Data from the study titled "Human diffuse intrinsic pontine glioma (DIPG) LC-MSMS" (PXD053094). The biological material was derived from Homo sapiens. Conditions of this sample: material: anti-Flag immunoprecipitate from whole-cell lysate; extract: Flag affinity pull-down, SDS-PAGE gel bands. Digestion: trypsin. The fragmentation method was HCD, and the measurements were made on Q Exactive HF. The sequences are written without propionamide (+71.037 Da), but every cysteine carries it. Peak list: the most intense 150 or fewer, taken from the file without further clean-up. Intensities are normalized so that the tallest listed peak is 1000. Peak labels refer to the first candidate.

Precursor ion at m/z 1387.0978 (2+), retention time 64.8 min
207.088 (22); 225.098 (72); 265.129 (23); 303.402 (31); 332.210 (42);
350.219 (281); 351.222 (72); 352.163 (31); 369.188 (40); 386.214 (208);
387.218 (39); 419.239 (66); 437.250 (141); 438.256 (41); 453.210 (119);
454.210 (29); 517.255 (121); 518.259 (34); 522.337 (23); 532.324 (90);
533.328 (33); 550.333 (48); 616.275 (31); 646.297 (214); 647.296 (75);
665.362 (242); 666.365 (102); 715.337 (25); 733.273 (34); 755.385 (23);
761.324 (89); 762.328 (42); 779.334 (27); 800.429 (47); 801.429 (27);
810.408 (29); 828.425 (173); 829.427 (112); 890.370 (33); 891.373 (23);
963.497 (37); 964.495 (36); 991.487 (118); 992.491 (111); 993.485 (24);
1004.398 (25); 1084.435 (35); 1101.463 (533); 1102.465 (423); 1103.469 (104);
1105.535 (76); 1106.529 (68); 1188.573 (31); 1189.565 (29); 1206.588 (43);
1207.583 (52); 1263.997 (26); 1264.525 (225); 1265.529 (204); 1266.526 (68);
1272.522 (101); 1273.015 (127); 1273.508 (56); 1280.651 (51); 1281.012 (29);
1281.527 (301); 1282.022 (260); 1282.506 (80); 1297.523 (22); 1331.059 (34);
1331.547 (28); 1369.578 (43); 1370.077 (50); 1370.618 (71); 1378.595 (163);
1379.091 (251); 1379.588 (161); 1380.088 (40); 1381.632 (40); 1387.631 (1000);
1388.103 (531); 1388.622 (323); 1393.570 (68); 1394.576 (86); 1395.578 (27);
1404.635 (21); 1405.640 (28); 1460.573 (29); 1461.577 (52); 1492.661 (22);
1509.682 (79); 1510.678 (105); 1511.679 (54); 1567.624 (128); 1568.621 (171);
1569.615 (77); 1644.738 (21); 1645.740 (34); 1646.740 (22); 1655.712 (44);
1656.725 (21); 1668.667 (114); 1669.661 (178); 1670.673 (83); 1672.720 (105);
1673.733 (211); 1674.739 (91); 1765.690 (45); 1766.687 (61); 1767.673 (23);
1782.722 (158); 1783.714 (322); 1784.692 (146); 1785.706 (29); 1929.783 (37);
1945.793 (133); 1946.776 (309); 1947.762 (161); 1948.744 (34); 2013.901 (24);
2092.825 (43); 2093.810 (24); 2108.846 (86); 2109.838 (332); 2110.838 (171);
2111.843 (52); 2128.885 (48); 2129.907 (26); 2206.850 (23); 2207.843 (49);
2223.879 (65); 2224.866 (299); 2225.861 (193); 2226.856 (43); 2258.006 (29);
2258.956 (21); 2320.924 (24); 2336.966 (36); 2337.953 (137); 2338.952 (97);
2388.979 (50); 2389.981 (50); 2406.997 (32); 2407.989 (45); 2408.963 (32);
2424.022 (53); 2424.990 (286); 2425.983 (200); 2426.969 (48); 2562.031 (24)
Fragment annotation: 386.21 -> y3 | 517.26 -> y4 | 646.30 -> y5 | 761.32 -> y6 | 890.37 -> y7 | 1004.40 -> y8 | 1101.46 -> y9 | 1264.53 -> y10 | 1393.57 -> y11 | 1567.62 -> y12 | 1668.67 -> y13 | 1782.72 -> y14 | 1945.79 -> y15 | 2108.85 -> y16 | 2223.88 -> y17 | 2336.97 -> y18 | 1281.01 -> y20++ | 350.22 -> b3 | 437.25 -> b4 | 550.33 -> b5 | 665.36 -> b6 | 828.43 -> b7 | 991.49 -> b8 | 1105.54 -> b9 | 1206.59 -> b10 | 1509.68 -> b12 | 1672.72 -> b13 | 369.19 -> y3-NH3 | 1084.44 -> y9-NH3 | 1765.69 -> y14-NH3 | 2206.85 -> y17-NH3 | 1272.52 -> y20-NH3++ | 332.21 -> b3-H2O | 419.24 -> b4-H2O | 532.32 -> b5-H2O | 810.41 -> b7-H2O | 1188.57 -> b10-H2O | 1492.66 -> b12-NH3 | 1655.71 -> b13-NH3 | 522.34 -> a5 | 800.43 -> a7 | 963.50 -> a8 | 1644.74 -> a13 | 1378.60 -> prec-NH3++ | 207.09 -> int HS-H2O | 225.10 -> int HS | 453.21 -> int HSLD | 351.22 -> b3 M+1 | 387.22 -> y3 M+1 | 438.26 -> b4 M+1 | 454.21 -> int HSLD M+1 | 518.26 -> y4 M+1 | 533.33 -> b5-H2O M+1 | 647.30 -> y5 M+1 | 666.37 -> b6 M+1 | 762.33 -> y6 M+1 | 801.43 -> a7 M+1 | 829.43 -> b7 M+1 | 891.37 -> y7 M+1 | 964.50 -> a8 M+1 | 992.49 -> b8 M+1 | 1102.47 -> y9 M+1 | 1103.47 -> y9 M+2 | 1106.53 -> b9 M+1 | 1207.58 -> b10 M+1 | 1265.53 -> y10 M+1 | 1266.53 -> y10 M+2 | 1273.02 -> y20-NH3++ M+1 | 1273.51 -> y20-NH3++ M+2 | 1379.09 -> prec-NH3++ M+1 | 1379.59 -> prec-NH3++ M+2 | 1380.09 -> prec-NH3++ M+3 | 1394.58 -> y11 M+1 | 1395.58 -> y11 M+2 | 1510.68 -> b12 M+1 | 1511.68 -> b12 M+2 | 1568.62 -> y12 M+1 | 1569.62 -> y12 M+2 | 1645.74 -> a13 M+1 | 1646.74 -> a13 M+2 | 1656.73 -> b13-NH3 M+1 | 1669.66 -> y13 M+1 | 1670.67 -> y13 M+2 | 1766.69 -> y14-NH3 M+1 | 1783.71 -> y14 M+1 | 2207.84 -> y17-NH3 M+1
Interpretation: IVHSLDYYNTCEYPNEDEMPNR
Conf.: 0.99
Modifications: only the fixed ones; Formula: C119H173N31O42S2; Intensity explained: 55%; Bonds covered: 18 of 21; Source protein: Serrate RNA effector molecule homolog (SRRT, Q9BXP5); Location: 618-639; Species: Homo sapiens; Neutral mass: 2772.181 Da; Order taken from the database: I1-V2, P20-R22